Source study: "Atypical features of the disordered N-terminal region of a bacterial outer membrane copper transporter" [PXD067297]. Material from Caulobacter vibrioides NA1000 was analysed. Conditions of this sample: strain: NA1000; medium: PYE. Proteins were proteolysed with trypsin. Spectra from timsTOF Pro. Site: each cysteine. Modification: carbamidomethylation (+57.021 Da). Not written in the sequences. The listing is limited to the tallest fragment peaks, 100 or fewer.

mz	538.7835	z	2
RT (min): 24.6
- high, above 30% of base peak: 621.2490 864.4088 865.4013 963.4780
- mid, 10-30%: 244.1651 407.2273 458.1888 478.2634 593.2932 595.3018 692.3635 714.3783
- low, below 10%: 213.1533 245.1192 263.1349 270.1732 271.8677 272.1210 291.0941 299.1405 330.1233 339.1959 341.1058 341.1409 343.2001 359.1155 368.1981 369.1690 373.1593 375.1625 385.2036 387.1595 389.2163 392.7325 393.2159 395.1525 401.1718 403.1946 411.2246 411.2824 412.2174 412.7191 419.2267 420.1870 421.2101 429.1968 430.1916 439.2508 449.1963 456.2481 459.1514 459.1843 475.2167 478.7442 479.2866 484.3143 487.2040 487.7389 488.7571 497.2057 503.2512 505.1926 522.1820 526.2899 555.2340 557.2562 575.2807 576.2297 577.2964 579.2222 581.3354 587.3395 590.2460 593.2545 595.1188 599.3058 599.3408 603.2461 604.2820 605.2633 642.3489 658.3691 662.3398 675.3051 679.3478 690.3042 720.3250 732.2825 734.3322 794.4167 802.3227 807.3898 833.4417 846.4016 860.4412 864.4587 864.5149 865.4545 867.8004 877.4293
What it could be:
1. LVGDVDAYPK - 0.99
PTMs: none | Elemental formula: C49H77N11O16 | Matched intensity: 42% | Bonds covered: 8 of 9 | From protein: Coenzyme Q-binding protein (CCNA_01810, A0A0H3C8V5) | Location: 20-29 | Organism: Caulobacter vibrioides | Neutral mass: 1075.552 Da | Peptide ends: one end was not made by the enzyme | Order not shown by the fragments: P9-K10
Interpreted peaks:
244.1651: y2
385.2036: b4
389.2163: y3-H2O
407.2273: y3
478.2634: y4
575.2807: y5-H2O
593.2932: y5
599.3058: b6
692.3635: y6
807.3898: y7
846.4016: y8-H2O
864.4088: y8
963.4780: y9